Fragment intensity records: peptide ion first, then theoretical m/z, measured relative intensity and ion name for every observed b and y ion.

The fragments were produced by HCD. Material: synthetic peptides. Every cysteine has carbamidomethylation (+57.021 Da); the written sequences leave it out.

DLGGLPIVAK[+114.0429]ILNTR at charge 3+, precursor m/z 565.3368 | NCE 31
m/z=175.12, I=2 [y1+]
m/z=229.12, I=18 [b2+]
m/z=276.17, I=4 [y2+]
m/z=286.14, I=3 [b3+]
m/z=343.16, I=10 [b4+]
m/z=390.21, I=14 [y3+]
m/z=429.76, I=3 [y6++]
m/z=456.25, I=4 [b5+]
m/z=465.28, I=4 [y7++]
m/z=503.29, I=14 [y4+]
m/z=514.81, I=8 [y8++]
m/z=571.36, I=2 [y9++]
m/z=616.38, I=14 [y5+]
m/z=619.88, I=100 [y10++]
m/z=676.42, I=8 [y11++]
m/z=704.94, I=2 [y12++]
m/z=733.45, I=25 [y13++]
m/z=858.52, I=13 [y6+]
m/z=929.55, I=29 [y7+]
m/z=1028.62, I=23 [y8+]
m/z=1141.71, I=4 [y9+]
m/z=1238.76, I=7 [y10+]

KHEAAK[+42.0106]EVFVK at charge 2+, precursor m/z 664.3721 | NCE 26
m/z=147.11, I=9 [y1+]
m/z=246.18, I=5 [y2+]
m/z=266.16, I=9 [b2+]
m/z=393.25, I=4 [y3+]
m/z=395.20, I=3 [b3+]
m/z=468.25, I=5 [b8++]
m/z=492.32, I=3 [y4+]
m/z=541.79, I=6 [b9++]
m/z=591.32, I=5 [b10++]
m/z=600.32, I=100 [y10++]
m/z=621.36, I=2 [y5+]
m/z=791.47, I=3 [y6+]
m/z=836.43, I=3 [b7+]
m/z=862.50, I=5 [y7+]
m/z=933.54, I=13 [y8+]
m/z=935.49, I=6 [b8+]
m/z=1062.58, I=28 [y9+]
m/z=1082.56, I=9 [b9+]
m/z=1181.63, I=7 [b10+]
m/z=1199.64, I=7 [y10+]

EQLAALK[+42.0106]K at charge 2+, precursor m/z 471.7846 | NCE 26
m/z=147.11, I=8 [y1+]
m/z=258.11, I=27 [b2+]
m/z=286.69, I=1 [y5++]
m/z=317.22, I=27 [y2+]
m/z=343.23, I=10 [y6++]
m/z=371.19, I=5 [b3+]
m/z=407.26, I=1 [y7++]
m/z=430.30, I=39 [y3+]
m/z=501.34, I=81 [y4+]
m/z=572.38, I=100 [y5+]
m/z=685.46, I=77 [y6+]

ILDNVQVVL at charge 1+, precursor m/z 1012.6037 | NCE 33
m/z=227.18, I=40 [b2+]
m/z=231.17, I=10 [y2+]
m/z=342.20, I=19 [b3+]
m/z=456.25, I=60 [b4+]
m/z=458.30, I=5 [y4+]
m/z=555.31, I=100 [b5+]
m/z=671.41, I=2 [y6+]
m/z=683.37, I=32 [b6+]
m/z=782.44, I=18 [b7+]
m/z=881.51, I=1 [b8+]

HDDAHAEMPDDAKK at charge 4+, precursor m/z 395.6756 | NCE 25
m/z=147.11, I=6 [y1+]
m/z=173.63, I=28 [y3++]
m/z=231.14, I=14 [y4++]
m/z=253.09, I=2 [b2+]
m/z=275.21, I=6 [y2+]
m/z=288.61, I=18 [b5++]
m/z=324.13, I=10 [b6++]
m/z=337.18, I=11 [y6++]
m/z=346.24, I=8 [y3+]
m/z=368.12, I=13 [b3+]
m/z=381.18, I=2 [y10+++]
m/z=388.65, I=100 [b7++]
m/z=402.70, I=2 [y7++]
m/z=404.86, I=10 [y11+++]
m/z=439.16, I=9 [b4+]
m/z=454.17, I=43 [b8++]
m/z=461.27, I=16 [y4+]
m/z=481.55, I=1 [y13+++]
m/z=502.74, I=3 [y9++]
m/z=560.21, I=12 [b10++]
m/z=576.22, I=5 [b5+]
m/z=576.30, I=14 [y5+]
m/z=617.73, I=12 [b11++]
m/z=647.25, I=2 [b6+]
m/z=673.35, I=22 [y6+]
m/z=776.30, I=7 [b7+]
m/z=804.39, I=2 [y7+]
m/z=907.34, I=6 [b8+]

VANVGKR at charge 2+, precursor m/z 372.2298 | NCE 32
m/z=171.11, I=31 [b2+]
m/z=175.12, I=50 [y1+]
m/z=230.16, I=2 [y4++]
m/z=285.16, I=16 [b3+]
m/z=287.18, I=11 [y5++]
m/z=303.21, I=4 [y2+]
m/z=322.70, I=21 [y6++]
m/z=360.24, I=56 [y3+]
m/z=459.30, I=41 [y4+]
m/z=573.35, I=100 [y5+]
m/z=644.38, I=89 [y6+]

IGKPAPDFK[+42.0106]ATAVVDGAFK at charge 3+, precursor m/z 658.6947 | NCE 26
m/z=147.11, I=7 [y1+]
m/z=171.11, I=8 [b2+]
m/z=294.18, I=11 [y2+]
m/z=299.21, I=19 [b3+]
m/z=365.22, I=2 [y3+]
m/z=368.21, I=2 [y7++]
m/z=403.72, I=2 [y8++]
m/z=413.73, I=2 [b8++]
m/z=422.24, I=27 [y4+]
m/z=454.25, I=7 [y9++]
m/z=467.30, I=22 [b5+]
m/z=489.77, I=5 [y10++]
m/z=498.78, I=40 [b9++]
m/z=534.30, I=16 [b10++]
m/z=537.27, I=28 [y5+]
m/z=574.82, I=8 [y11++]
m/z=584.82, I=13 [b11++]
m/z=620.34, I=7 [b12++]
m/z=636.34, I=72 [y6+]
m/z=648.35, I=5 [y12++]
m/z=669.87, I=3 [b13++]
m/z=679.38, I=14 [b7+]
m/z=735.40, I=96 [y7+]
m/z=754.39, I=13 [y14++]
m/z=806.44, I=74 [y8+]
m/z=826.45, I=25 [b8+]
m/z=838.44, I=13 [y16++]
m/z=907.49, I=100 [y9+]
m/z=931.00, I=11 [y18++]
m/z=978.53, I=99 [y10+]
m/z=996.55, I=21 [b9+]
m/z=1067.59, I=19 [b10+]
m/z=1148.63, I=6 [y11+]
m/z=1168.64, I=2 [b11+]
m/z=1239.67, I=2 [b12+]

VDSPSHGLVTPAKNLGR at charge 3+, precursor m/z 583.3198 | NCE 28
m/z=175.12, I=6 [y1+]
m/z=215.10, I=54 [b2+]
m/z=232.14, I=4 [y2+]
m/z=294.18, I=8 [y5++]
m/z=302.13, I=17 [b3+]
m/z=345.22, I=4 [y3+]
m/z=378.23, I=100 [y7++]
m/z=397.20, I=4 [b8++]
m/z=428.75, I=27 [y8++]
m/z=446.73, I=4 [b9++]
m/z=459.27, I=31 [y4+]
m/z=497.25, I=8 [b10++]
m/z=563.34, I=31 [y11++]
m/z=587.36, I=25 [y5+]
m/z=623.28, I=4 [b6+]
m/z=631.87, I=33 [y12++]
m/z=658.40, I=21 [y6+]
m/z=675.39, I=31 [y13++]
m/z=723.91, I=92 [y14++]
m/z=755.45, I=92 [y7+]
m/z=758.91, I=6 [b15++]
m/z=767.43, I=96 [y15++]
m/z=793.38, I=21 [b8+]
m/z=824.94, I=85 [y16++]
m/z=856.50, I=19 [y8+]
m/z=892.45, I=27 [b9+]
m/z=955.57, I=12 [y9+]
m/z=993.50, I=17 [b10+]
m/z=1125.67, I=10 [y11+]
m/z=1161.59, I=4 [b12+]

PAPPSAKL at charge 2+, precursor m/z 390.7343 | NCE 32
m/z=132.10, I=11 [y1+]
m/z=169.10, I=46 [b2+]
m/z=258.16, I=12 [y5++]
m/z=260.20, I=15 [y2+]
m/z=266.15, I=2 [b3+]
m/z=306.69, I=63 [y6++]
m/z=325.19, I=9 [b7++]
m/z=331.23, I=6 [y3+]
m/z=418.27, I=10 [y4+]
m/z=515.32, I=64 [y5+]
m/z=521.27, I=6 [b6+]
m/z=612.37, I=100 [y6+]
m/z=683.41, I=9 [y7+]

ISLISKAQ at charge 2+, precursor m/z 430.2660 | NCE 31
m/z=147.08, I=8 [y1+]
m/z=201.12, I=60 [b2+]
m/z=218.11, I=18 [y2+]
m/z=314.21, I=18 [b3+]
m/z=330.21, I=4 [y6++]
m/z=346.21, I=31 [y3+]
m/z=433.24, I=100 [y4+]
m/z=546.32, I=70 [y5+]
m/z=659.41, I=38 [y6+]
m/z=746.44, I=46 [y7+]

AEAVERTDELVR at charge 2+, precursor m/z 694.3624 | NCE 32
m/z=175.12, I=73 [y1+]
m/z=201.09, I=30 [b2+]
m/z=272.12, I=36 [b3+]
m/z=274.19, I=5 [y2+]
m/z=371.19, I=4 [b4+]
m/z=387.27, I=25 [y3+]
m/z=444.75, I=31 [y7++]
m/z=501.23, I=6 [b9++]
m/z=509.27, I=4 [y8++]
m/z=516.31, I=56 [y4+]
m/z=557.77, I=4 [b10++]
m/z=594.32, I=100 [y10++]
m/z=631.34, I=6 [y5+]
m/z=656.34, I=6 [b6+]
m/z=658.84, I=3 [y11++]
m/z=732.39, I=16 [y6+]
m/z=872.41, I=54 [b8+]
m/z=1001.45, I=39 [b9+]
m/z=1114.54, I=29 [b10+]
m/z=1213.61, I=26 [b11+]

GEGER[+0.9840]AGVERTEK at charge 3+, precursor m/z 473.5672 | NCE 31
m/z=147.11, I=18 [y1+]
m/z=187.07, I=100 [b2+]
m/z=244.09, I=10 [b3+]
m/z=267.16, I=3 [y4++]
m/z=276.16, I=3 [y2+]
m/z=331.68, I=3 [y5++]
m/z=373.14, I=3 [b4+]
m/z=377.20, I=4 [y3+]
m/z=381.21, I=6 [y6++]
m/z=409.72, I=43 [y7++]
m/z=445.24, I=93 [y8++]
m/z=523.78, I=17 [y9++]
m/z=533.30, I=11 [y4+]
m/z=588.30, I=5 [y10++]
m/z=616.82, I=59 [y11++]
m/z=662.35, I=24 [y5+]
m/z=761.42, I=11 [y6+]
m/z=818.44, I=44 [y7+]
m/z=889.47, I=47 [y8+]
m/z=1046.56, I=1 [y9+]

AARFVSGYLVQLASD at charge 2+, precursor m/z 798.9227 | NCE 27
m/z=134.04, I=3 [y1+]
m/z=221.08, I=41 [y2+]
m/z=292.11, I=14 [y3+]
m/z=299.18, I=5 [b3+]
m/z=405.20, I=15 [y4+]
m/z=426.72, I=12 [b8++]
m/z=446.25, I=2 [b4+]
m/z=483.26, I=57 [b9++]
m/z=532.80, I=77 [b10++]
m/z=533.26, I=16 [y5+]
m/z=545.32, I=19 [b5+]
m/z=596.83, I=83 [b11++]
m/z=632.35, I=15 [b6+]
m/z=653.37, I=64 [b12++]
m/z=688.89, I=11 [b13++]
m/z=689.37, I=9 [b7+]
m/z=732.40, I=6 [b14++]
m/z=745.41, I=4 [y7+]
m/z=852.44, I=42 [b8+]
m/z=965.52, I=84 [b9+]
m/z=1064.59, I=100 [b10+]
m/z=1192.65, I=76 [b11+]
m/z=1305.73, I=21 [b12+]
m/z=1376.77, I=10 [b13+]